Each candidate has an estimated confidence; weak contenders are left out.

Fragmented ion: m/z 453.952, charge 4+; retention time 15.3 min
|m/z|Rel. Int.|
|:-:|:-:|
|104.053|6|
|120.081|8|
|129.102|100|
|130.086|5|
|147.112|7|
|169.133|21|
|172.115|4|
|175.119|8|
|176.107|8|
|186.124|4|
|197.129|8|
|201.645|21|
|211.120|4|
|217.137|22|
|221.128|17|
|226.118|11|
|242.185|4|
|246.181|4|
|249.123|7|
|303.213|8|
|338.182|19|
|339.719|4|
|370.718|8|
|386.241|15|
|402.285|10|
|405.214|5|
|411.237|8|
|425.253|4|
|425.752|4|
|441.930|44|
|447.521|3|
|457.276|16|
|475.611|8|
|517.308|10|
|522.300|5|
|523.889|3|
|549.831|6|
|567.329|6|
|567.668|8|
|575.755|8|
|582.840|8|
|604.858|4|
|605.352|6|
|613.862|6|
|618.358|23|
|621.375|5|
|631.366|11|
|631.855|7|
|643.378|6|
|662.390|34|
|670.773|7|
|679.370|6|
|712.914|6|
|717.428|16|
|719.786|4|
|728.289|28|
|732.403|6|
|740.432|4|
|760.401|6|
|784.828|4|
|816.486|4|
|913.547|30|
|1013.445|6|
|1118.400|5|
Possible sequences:
#1 IMIDCSHGNSC[Propionamide]KDYR, leaning
Neutral mass: 1811.779 Da
Fragment ions:
y1 175.119
y2 338.182
y8 1013.445
y9++ 575.755
y11++ 670.773
y11+++ 447.521
y12++ 728.289
y13++ 784.828
a2 217.137
imm(M) 104.053

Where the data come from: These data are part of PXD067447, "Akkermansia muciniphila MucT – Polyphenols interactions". Organism of origin: Akkermansia muciniphila ATCC BAA-835. Recorded for this sample: strain: MucT (ATCC BAA-835); material: cells; medium: basal medium; treatment: vehicle control; time: 21 h. Digestion protease: trypsin. Peptides were fragmented with HCD and the spectra were recorded on Orbitrap Exploris 480.